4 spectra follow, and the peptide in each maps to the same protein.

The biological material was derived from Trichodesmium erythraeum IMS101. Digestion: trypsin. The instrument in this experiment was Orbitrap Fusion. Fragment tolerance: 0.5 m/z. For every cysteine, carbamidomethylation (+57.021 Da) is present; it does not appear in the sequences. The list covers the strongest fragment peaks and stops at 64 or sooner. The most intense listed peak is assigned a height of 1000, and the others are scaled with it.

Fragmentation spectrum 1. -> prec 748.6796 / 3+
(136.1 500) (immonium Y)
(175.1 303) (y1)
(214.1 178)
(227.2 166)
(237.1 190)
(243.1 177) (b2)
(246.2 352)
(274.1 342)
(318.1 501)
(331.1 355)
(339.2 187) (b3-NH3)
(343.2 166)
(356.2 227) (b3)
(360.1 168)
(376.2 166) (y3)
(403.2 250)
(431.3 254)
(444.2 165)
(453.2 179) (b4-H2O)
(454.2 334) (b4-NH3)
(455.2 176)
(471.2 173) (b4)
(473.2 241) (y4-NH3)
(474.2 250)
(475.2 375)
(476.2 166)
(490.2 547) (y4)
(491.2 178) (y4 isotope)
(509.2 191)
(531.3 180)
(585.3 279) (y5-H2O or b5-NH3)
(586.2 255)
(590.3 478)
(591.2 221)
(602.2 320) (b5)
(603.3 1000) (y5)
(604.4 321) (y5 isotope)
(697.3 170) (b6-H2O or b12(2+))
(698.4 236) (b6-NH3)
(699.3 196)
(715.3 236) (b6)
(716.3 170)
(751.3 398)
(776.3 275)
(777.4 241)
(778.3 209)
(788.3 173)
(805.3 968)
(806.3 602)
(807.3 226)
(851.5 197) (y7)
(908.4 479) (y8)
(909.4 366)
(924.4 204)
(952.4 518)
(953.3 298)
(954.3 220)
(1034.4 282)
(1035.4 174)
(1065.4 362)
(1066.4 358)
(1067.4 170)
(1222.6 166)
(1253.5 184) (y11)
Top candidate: QNIDMILYDDDGTFLNNSR (high)

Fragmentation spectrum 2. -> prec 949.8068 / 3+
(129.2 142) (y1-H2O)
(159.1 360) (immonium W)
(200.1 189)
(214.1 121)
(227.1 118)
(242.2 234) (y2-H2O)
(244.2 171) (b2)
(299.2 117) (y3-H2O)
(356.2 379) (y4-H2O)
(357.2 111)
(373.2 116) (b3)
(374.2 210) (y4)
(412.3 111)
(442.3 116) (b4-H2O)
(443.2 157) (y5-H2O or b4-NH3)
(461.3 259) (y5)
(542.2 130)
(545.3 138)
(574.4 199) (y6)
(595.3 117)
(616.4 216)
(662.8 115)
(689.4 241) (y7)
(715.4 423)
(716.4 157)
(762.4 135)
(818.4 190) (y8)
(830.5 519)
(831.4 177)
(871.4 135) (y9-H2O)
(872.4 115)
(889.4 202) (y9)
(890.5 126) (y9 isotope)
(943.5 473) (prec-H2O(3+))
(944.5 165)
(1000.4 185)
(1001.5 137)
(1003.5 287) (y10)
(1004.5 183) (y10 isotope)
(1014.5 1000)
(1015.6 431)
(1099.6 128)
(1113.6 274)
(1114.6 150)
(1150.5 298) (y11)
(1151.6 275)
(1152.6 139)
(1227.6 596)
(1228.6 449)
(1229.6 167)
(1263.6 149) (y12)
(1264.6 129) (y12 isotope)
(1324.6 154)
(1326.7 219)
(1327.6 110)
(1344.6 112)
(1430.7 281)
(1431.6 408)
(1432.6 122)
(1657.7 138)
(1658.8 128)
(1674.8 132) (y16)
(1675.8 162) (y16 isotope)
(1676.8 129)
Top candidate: WGESVEEDLKPNSLLFNAEDISGGIK (high)

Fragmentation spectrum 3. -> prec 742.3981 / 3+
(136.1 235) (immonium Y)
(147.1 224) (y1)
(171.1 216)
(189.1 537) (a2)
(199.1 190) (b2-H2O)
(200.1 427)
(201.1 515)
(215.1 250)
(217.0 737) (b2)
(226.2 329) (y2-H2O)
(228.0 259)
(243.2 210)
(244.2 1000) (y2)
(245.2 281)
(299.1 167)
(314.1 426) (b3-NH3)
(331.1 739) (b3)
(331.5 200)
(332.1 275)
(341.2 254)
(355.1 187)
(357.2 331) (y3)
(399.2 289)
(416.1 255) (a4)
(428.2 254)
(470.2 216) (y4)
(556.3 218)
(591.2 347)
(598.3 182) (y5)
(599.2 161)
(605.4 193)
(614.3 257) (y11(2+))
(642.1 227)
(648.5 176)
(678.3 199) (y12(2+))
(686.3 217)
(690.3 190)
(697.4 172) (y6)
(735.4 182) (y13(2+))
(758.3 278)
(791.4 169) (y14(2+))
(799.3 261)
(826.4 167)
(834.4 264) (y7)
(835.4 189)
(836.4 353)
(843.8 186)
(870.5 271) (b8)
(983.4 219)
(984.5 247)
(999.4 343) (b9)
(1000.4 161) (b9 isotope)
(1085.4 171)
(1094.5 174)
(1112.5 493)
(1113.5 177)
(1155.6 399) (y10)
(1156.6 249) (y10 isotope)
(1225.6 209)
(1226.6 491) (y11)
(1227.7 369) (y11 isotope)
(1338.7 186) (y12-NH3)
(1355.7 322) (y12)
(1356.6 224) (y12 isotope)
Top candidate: SENIAEILEAGTYHVQILPK (high)

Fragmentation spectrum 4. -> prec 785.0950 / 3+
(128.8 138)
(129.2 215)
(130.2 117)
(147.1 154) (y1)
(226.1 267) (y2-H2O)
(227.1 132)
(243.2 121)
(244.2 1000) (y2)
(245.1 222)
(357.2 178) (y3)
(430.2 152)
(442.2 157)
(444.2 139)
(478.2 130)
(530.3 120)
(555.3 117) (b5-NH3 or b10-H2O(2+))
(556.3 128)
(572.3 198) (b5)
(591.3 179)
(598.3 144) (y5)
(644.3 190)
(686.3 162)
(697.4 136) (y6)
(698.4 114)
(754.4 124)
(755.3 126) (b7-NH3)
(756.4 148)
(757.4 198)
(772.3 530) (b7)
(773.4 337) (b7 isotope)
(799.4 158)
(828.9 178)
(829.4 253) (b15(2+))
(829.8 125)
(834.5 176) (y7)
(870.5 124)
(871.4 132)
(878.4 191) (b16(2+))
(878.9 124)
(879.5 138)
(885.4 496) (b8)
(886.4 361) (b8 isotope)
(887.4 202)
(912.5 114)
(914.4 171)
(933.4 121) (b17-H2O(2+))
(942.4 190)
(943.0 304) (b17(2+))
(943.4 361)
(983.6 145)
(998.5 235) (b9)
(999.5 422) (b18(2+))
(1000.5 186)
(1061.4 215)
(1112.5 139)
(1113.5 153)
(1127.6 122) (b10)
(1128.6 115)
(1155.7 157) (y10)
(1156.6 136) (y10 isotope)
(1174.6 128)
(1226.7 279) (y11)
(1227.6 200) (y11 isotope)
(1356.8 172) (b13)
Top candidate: KSENIAEILEAGTYHVQILPK (high)

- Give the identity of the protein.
  Peptidase-like (Tery_1891, Q114C7).

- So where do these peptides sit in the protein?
  WGESVEEDLKPNSLLFNAEDISGGIK (37-62), QNIDMILYDDDGTFLNNSR (614-632), KSENIAEILEAGTYHVQILPK (637-657), SENIAEILEAGTYHVQILPK (638-657).

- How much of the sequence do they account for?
  Together they cover 66 out of 1156 residues (6%).